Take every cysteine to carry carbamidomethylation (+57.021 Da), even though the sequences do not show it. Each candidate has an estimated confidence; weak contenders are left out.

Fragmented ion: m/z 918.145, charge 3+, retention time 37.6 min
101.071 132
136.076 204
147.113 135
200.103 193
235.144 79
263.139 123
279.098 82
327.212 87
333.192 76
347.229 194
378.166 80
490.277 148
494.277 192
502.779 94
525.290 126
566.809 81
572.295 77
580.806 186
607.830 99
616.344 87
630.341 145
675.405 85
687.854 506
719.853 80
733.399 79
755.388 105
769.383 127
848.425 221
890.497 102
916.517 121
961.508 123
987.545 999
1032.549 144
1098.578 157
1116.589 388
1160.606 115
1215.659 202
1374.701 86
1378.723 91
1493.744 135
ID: RGIYKDDIAQVDYVEPSQNTISLK, near certain, 99%
Modifications: none
Matched intensity: 87%
Bond coverage: 16 of 23
Protein match: Transcription elongation factor SPT5 (SUPT5H, O00267)
Protein positions: 283-306
Taxon: Homo sapiens
Residues the ladder does not order: R1-I3, K5-D6, S17-Q18, N19-I21, S22-L23
Peak annotations:
101.071 immonium Q
136.076 immonium Y
147.113 y1
200.103 internal-AQ
235.144 internal-YV-CO
263.139 internal-YV
279.098 internal-DY
327.212 b3
347.229 y3
378.166 internal-VDY
490.277 b4
494.277 y9++
572.295 b10-NH3++
580.806 b10++
630.341 b11++
675.405 y6
687.854 b12++
733.399 b6
769.383 b13++
848.425 b7
890.497 y8
961.508 b8
987.545 y9
1032.549 b9
1098.578 y10-H2O
1116.589 y10
1160.606 b10
1215.659 y11
1374.701 b12
1378.723 y12
1493.744 y13

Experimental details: The sample comes from Homo sapiens. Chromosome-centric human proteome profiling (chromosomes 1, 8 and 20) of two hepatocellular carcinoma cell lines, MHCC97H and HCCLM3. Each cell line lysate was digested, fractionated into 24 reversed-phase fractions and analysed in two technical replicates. Sample conditions: run type: fraction series; strain: HCCLM3; material: cells; health: hepatocellular carcinoma; method: Q Exactive, data-dependent LC-MS/MS. Note that fragmentation was by HCD.